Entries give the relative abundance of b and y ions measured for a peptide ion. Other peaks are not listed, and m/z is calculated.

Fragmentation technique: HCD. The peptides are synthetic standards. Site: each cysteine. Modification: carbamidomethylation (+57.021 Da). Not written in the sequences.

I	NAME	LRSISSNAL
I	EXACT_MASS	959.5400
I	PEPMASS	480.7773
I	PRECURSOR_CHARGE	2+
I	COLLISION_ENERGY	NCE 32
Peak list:
132.102 [52] (y1);
203.139 [22] (y2);
270.192 [3] (b2);
279.174 [2] (b5^2);
322.690 [3] (b6^2);
357.224 [7] (b3);
379.711 [7] (b7^2);
415.230 [12] (b8^2);
470.309 [22] (b4);
557.341 [24] (b5);
644.373 [21] (b6);
758.416 [100] (b7);
829.453 [42] (b8)

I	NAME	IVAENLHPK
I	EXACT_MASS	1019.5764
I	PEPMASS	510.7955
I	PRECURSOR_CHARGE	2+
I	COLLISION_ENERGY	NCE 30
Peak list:
147.113 [23] (y1);
213.160 [36] (b2);
244.166 [20] (y2);
284.197 [5] (b3);
381.224 [7] (y3);
404.719 [9] (y7^2);
454.253 [11] (y8^2);
608.352 [11] (y5);
737.394 [13] (y6);
777.425 [7] (b7);
808.431 [100] (y7);
907.500 [17] (y8)

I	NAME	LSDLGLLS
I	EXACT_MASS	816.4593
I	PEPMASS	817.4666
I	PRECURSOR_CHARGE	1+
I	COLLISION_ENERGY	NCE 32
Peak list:
201.123 [16] (b2);
219.134 [13] (y2);
316.150 [68] (b3);
429.234 [14] (b4);
486.256 [100] (b5);
599.340 [65] (b6);
712.424 [7] (b7)